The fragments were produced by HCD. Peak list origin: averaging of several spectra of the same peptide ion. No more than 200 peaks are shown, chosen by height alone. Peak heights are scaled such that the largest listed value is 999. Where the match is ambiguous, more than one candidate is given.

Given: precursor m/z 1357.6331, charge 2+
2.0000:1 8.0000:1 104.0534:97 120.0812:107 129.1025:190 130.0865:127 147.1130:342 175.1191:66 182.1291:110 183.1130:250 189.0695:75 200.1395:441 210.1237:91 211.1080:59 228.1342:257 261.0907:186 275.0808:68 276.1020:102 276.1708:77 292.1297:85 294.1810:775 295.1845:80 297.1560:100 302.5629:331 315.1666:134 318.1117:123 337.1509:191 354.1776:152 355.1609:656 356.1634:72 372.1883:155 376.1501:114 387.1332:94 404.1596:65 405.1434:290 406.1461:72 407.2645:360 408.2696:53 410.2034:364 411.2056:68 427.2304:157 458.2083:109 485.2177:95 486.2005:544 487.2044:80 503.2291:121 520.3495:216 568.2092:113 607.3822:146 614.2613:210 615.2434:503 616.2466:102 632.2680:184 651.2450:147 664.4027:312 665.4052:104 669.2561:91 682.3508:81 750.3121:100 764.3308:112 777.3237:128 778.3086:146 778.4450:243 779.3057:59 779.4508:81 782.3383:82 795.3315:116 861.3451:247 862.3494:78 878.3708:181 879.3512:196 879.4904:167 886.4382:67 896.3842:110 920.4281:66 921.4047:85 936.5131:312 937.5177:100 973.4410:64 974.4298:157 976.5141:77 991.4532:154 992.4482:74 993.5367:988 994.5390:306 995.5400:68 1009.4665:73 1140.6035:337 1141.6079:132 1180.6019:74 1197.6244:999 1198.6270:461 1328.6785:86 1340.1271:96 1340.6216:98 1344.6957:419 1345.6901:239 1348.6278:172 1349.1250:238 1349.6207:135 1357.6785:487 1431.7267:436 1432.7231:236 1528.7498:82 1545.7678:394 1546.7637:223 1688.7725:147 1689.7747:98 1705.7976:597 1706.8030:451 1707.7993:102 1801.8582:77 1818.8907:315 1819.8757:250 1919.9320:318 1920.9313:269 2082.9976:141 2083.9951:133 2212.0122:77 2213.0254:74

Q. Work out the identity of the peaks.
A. 147.1130 is y1; 294.1810 is y2; 407.2645 is y3; 520.3495 is y4; 607.3822 is y5; 664.4027 is y6; 778.4450 is y7; 879.4904 is y8; 936.5131 is y9; 993.5367 is y10; 1140.6035 is y11; 1197.6244 is y12; 1344.6957 is y13; 1431.7267 is y14; 1545.7678 is y15; 1705.7976 is y16; 1818.8907 is y17; 1919.9320 is y18; 2082.9976 is y19; 228.1342 is b2; 315.1666 is b3; 372.1883 is b4; 503.2291 is b5; 632.2680 is b6; 795.3315 is b7; 896.3842 is b8; 1009.4665 is b9; 129.1025 is y1-H2O; 130.0865 is y1-NH3; 276.1708 is y2-H2O; 976.5141 is y10-NH3; 1180.6019 is y12-NH3; 1528.7498 is y15-NH3; 1688.7725 is y16-NH3; 1801.8582 is y17-NH3; 210.1237 is b2-H2O; 211.1080 is b2-NH3; 297.1560 is b3-H2O; 354.1776 is b4-H2O; 355.1609 is b4-NH3; 485.2177 is b5-H2O; 486.2005 is b5-NH3; 614.2613 is b6-H2O; 615.2434 is b6-NH3; 777.3237 is b7-H2O; 778.3086 is b7-NH3; 878.3708 is b8-H2O; 879.3512 is b8-NH3; 991.4532 is b9-H2O; 200.1395 is a2; 1348.6278 is p-H2O 2+; 189.0695 is internal-GM; 261.0907 is internal-ME; 275.0808 is internal-C(+57.02)N; 276.1020 is internal-SGM; 292.1297 is internal-SFG; 318.1117 is internal-GME; 405.1434 is internal-SGME; 104.0534 is imm(M); 120.0812 is imm(F); 295.1845 is y2 M+1; 356.1634 is b4-NH3 M+1; 406.1461 is internal-SGME M+1; 408.2696 is y3 M+1; 487.2044 is b5-NH3 M+1; 616.2466 is b6-NH3 M+1; 665.4052 is y6 M+1; 779.3057 is b7-NH3 M+1; 779.4508 is y7 M+1; 937.5177 is y9 M+1; 992.4482 is b9-H2O M+1; 994.5390 is y10 M+1; 995.5400 is y10 M+2; 1141.6079 is y11 M+1; 1198.6270 is y12 M+1; 1345.6901 is y13 M+1; 1349.1250 is p-H2O 2+ M+1; 1349.6207 is p-H2O 2+ M+2; 1432.7231 is y14 M+1; 1546.7637 is y15 M+1; 1689.7747 is y16-NH3 M+1; 1706.8030 is y16 M+1; 1707.7993 is y16 M+2; 1819.8757 is y17 M+1; 1920.9313 is y18 M+1; 2083.9951 is y19 M+1

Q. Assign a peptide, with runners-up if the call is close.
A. {"QVSGMEYTLC(+57.02)NSFGFGGTNGSLIFK": "very strong, 99%"}

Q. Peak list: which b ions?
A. b2, b3, b4, b5, b6, b7, b8 and b9.

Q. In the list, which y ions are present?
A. y1, y2, y3, y4, y5, y6, y7, y8, y9, y10, y11, y12, y13, y14, y15, y16, y17, y18 and y19.

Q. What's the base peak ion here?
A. The annotation at m/z 1197.6244 is y12, which stands for the last 12 residues (GFGGTNGSLIFK), charge 1+.